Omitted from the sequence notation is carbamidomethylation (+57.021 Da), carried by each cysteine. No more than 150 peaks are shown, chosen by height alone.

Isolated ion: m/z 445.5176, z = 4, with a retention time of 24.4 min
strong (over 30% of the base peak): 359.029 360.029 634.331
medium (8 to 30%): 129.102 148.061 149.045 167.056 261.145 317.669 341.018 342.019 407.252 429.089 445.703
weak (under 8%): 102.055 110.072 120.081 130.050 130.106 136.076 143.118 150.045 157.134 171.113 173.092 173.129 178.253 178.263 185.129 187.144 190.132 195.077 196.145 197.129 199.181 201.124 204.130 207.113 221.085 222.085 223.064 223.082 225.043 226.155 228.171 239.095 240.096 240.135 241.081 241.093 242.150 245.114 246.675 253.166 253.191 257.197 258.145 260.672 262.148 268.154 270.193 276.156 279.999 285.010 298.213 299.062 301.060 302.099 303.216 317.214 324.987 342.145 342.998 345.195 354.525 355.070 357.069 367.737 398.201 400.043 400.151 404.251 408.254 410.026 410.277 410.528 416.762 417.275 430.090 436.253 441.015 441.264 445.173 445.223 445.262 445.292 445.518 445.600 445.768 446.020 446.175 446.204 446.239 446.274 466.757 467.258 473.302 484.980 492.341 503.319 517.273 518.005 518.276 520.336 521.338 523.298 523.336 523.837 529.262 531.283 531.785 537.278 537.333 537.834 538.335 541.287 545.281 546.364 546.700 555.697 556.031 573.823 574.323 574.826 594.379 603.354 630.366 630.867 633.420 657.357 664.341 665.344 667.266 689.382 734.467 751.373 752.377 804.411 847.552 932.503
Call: IRHLLTLKDDAVKKE
Confidence in the match: 0.90
Other candidates: -
Calculated mass: 1778.0414 Da | Error: -0.1 ppm | Cleavages seen: 13 of 14 | Source protein: Something about silencing protein 10 (UTP3, Q9NQZ2) | Species: Homo sapiens | Precursor neutral mass: 1778.041 Da | Residues whose order the peaks leave open: I1-R2
Peaks accounted for: 102.055 imm(E), 110.072 imm(H), 130.050 y1-H2O, 148.061 y1, 204.130 b3++, 253.166 b2-NH3, 258.145 y2-H2O, 260.672 b4++, 270.193 b2, 276.156 y2, 317.214 b5++, 345.195 y6++, 367.737 b6++, 404.251 y3, 407.252 b3, 408.254 b3 isotope, 441.015 prec-H2O++++, 441.264 prec-NH3++++, 445.518 prec++++, 445.768 prec++++ isotope, 446.020 prec++++ 2nd isotope, 466.757 y8++, 467.258 y8++ isotope, 492.341 a4, 503.319 y4, 520.336 b4, 521.338 b4 isotope, 523.298 y9++, 537.333 b9-NH3++, 537.834 b9-NH3++ isotope, 538.335 b9-NH3++ 2nd isotope, 573.823 y10++, 574.323 y10++ isotope, 574.826 y10++ 2nd isotope, 603.354 b10++, 630.366 y11++, 630.867 y11++ isotope, 633.420 b5, 689.382 y6, 734.467 b6, 804.411 y7, 847.552 b7, 932.503 y8

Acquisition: The sample derives from Homo sapiens. Conditions of this sample: material: cell lysate affinity pull-down; extract: anti-HA pull-down. The digestion used Glu-C. Instrument and fragmentation method: Orbitrap Fusion Lumos, HCD.